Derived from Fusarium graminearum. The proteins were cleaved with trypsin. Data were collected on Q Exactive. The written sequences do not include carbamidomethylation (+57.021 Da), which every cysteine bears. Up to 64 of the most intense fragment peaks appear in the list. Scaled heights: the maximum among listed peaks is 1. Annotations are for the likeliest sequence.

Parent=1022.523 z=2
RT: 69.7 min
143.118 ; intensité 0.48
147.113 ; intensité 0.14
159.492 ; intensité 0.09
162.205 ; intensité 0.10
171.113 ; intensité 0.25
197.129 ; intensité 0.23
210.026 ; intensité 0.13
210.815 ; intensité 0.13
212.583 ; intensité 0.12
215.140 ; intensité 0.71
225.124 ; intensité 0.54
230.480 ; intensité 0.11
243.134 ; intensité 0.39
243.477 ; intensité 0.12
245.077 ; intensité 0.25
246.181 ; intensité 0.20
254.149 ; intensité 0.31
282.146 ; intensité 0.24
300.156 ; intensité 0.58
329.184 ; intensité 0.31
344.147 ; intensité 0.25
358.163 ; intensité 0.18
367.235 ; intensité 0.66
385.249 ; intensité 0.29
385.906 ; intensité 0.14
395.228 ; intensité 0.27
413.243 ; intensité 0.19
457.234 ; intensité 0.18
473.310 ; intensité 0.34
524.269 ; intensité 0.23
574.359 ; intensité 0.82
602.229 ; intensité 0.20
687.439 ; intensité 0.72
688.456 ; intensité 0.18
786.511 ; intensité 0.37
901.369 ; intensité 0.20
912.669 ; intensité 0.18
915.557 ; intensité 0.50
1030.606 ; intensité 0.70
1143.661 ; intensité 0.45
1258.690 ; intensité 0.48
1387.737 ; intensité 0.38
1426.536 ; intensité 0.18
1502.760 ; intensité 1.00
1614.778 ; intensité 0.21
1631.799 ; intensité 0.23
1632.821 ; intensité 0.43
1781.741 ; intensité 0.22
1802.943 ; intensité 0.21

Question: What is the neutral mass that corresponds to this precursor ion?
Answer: From (m/z − 1.00728) × 2 we get 2043.031 Da.

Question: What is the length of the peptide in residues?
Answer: Its length is 18 residues.

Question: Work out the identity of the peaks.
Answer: 143.118 (LG-CO internal), 147.113 (y1+), 171.113 (LG internal), 215.140 (a2+), 225.124 (b2-H2O+), 243.134 (b2+), 245.077 (ED internal), 246.181 (y2+), 282.146 (b3-H2O+), 300.156 (b3+), 329.184 (ITN internal), 344.147 (DLD internal), 358.163 (LED internal), 395.228 (b4-H2O+), 413.243 (b4+), 473.310 (y4+), 524.269 (b5-H2O+), 574.359 (y5+), 687.439 (y6+), 786.511 (y7+), 901.369 (b8+), 915.557 (y8+), 1143.661 (y10+), 1258.690 (y11+), 1387.737 (y12+), 1502.760 (y13+), 1614.778 (y14-NH3+), 1631.799 (y14+)

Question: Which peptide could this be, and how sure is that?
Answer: ELGLEDEDLDEVITNIVK
Probability correct: 0.99

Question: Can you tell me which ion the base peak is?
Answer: The identity of the m/z 1502.760 peak is y13+: the last 13 residues (DEDLDEVITNIVK), charge 1+.

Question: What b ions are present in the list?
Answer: b2, b3, b4 and b8.

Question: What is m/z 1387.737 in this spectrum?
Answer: It is y12+ at m/z 1387.737: the last 12 residues (EDLDEVITNIVK), charge 1+.

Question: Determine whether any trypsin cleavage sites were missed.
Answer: The peptide contains none.